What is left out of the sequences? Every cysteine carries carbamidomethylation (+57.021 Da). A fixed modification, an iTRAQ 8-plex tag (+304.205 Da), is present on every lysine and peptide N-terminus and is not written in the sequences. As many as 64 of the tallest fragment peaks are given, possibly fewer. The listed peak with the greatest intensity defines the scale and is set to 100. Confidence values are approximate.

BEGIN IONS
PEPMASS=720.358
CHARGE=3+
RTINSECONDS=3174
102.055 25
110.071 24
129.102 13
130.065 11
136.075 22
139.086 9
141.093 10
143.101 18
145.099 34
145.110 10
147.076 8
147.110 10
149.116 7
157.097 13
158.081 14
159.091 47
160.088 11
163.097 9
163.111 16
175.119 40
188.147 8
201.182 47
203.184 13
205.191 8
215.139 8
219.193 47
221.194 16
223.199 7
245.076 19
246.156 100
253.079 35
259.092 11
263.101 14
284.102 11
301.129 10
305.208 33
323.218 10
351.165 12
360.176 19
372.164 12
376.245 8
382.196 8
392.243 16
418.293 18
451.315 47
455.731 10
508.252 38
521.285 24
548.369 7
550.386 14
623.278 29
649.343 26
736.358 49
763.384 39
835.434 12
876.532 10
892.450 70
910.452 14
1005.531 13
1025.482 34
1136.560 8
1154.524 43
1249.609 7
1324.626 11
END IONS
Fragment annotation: 102.055: E immonium, 129.102: int. GV-CO, 157.097: int. GV, 175.119: y1, 245.076: int. DE, 246.156: y2, 263.101: int. FD, 360.176: y6-NH3 2+, 392.243: b1, 508.252: y4, 521.285: b2, 623.278: y5, 649.343: b3, 736.358: y6, 763.384: b4, 835.434: y7, 892.450: y8, 910.452: b5, 1005.531: y9, 1025.482: b6, 1154.524: b7, 1249.609: y11, 1324.626: b9
Proposed peptide: SEQNFDELGVLDFDAR
Reliability: 0.99
Mods: only the fixed ones
Formula: C87[13C]7H143N24[15N]O33
Calculated mass: 2158.0485 Da
Share of listed intensity explained: 50%
Bonds covered: 14 of 15
Species: Penaeus vannamei
Observed mass: 2158.052 Da
Order not fixed by the main ion series: F13-D14

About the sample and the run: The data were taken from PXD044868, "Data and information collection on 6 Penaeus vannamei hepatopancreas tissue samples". Sample species: Penaeus vannamei. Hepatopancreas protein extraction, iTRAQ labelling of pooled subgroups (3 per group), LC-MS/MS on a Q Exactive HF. Conditions of this sample: material: hepatopancreas; treatment: white spot syndrome virus infection; time: 12 h post infection. Digest: trypsin. The instrument used was Q Exactive HF.